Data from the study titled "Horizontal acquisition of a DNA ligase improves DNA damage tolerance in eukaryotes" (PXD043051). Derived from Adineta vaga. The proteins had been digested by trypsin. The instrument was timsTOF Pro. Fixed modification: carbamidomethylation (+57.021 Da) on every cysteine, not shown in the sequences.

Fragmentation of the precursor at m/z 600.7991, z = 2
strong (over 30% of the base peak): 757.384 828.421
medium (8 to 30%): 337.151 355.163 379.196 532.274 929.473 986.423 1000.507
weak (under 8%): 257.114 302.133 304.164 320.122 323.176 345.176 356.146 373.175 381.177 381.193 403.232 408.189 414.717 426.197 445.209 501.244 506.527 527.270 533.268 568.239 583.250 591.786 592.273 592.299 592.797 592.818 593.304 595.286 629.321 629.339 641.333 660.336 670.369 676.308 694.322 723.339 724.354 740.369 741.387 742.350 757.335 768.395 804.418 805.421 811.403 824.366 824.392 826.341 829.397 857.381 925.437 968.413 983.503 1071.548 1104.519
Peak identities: 304.164 is y2; 345.176 is a4; 355.163 is b4-H2O; 373.175 is b4; 379.196 is y6^2; 403.232 is y3; 414.717 is y7^2; 426.197 is b5-H2O; 527.270 is y10-H2O^2; 532.274 is y4; 591.786 is precursor-H2O^2; 660.336 is y5; 740.369 is y6-NH3; 757.384 is y6; 811.403 is y7-NH3; 828.421 is y7; 929.473 is y8; 1000.507 is y9; 1071.548 is y10
ID: EAATAPQEVER [99%]
Mods: none
Precursor error: +4.5 ppm
Matched intensity: 65%
Bond coverage: 9 of 10
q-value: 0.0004
Order not fixed by the main ion series: E10-R11